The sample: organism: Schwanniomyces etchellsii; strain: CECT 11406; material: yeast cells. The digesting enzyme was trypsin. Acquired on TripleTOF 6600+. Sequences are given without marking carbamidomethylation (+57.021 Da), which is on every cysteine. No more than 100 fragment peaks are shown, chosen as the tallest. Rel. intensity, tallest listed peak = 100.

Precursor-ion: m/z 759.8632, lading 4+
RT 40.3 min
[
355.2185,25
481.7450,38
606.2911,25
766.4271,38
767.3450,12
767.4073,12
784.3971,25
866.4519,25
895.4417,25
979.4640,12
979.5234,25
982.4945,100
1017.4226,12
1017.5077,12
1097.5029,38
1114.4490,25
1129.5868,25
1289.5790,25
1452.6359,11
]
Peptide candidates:
1) QVEQLGPNILTEFDYCFSENGLTAYK (uncertain)
Fragment annotation: b(8) at 866.4519, y(8) at 895.4417, b(9) at 979.5234, y(9) at 982.4945, y(11) at 1289.5790, y(12) at 1452.6359